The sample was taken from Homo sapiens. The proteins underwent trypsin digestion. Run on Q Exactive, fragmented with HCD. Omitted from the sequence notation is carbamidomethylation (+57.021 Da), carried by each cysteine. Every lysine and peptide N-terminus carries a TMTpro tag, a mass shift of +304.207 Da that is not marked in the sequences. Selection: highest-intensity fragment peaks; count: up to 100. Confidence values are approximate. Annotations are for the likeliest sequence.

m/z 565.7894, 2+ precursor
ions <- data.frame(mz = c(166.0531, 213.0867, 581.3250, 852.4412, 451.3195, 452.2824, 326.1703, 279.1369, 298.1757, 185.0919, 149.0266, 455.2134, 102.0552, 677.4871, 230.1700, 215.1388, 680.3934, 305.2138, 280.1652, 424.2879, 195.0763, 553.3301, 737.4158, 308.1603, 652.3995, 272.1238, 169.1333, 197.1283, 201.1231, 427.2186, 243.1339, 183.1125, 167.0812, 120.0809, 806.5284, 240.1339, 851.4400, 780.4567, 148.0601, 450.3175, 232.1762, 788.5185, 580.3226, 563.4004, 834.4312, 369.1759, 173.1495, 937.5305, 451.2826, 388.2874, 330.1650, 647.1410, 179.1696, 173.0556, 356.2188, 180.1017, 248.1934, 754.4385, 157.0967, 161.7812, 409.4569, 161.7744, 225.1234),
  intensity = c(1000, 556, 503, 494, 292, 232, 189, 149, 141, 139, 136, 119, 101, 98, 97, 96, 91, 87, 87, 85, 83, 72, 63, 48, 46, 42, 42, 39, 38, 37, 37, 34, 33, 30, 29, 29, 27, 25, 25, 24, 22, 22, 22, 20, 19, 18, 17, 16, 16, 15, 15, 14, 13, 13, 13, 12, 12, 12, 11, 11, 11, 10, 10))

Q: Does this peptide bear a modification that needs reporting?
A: Yes. Modification list: oxidation on M7.

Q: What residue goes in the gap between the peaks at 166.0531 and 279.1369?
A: The two peaks differ by 113.0838; this matches leucine or isoleucine (L/I), residue mass 113.0841.

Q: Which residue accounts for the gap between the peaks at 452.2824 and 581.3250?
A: The observed gap, 129.0426, agrees with the residue mass of glutamate (E), 129.0426.

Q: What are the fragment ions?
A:
y1+: 166.0531
y2+: 279.1369
b1+: 452.2824
b2+: 581.3250
b3+: 680.3934
b4+: 737.4158
b5+: 852.4412
y2-CH4SO+: 215.1388
y3-CH4SO+: 330.1650
b5-H2O+: 834.4312
a1+: 424.2879
a2+: 553.3301
a3+: 652.3995
int VG: 157.0967
int GD: 173.0556
int VGD: 272.1238
imm(E): 102.0552
imm(F): 120.0809
whole tag: 305.2138

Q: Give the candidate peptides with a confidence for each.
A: FEVGDIM[Oxidation]
Confidence in the match: 0.99

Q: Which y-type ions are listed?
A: y1 and y2.

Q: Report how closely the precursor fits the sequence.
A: The expected m/z is 565.7898, making the error -0.7 ppm.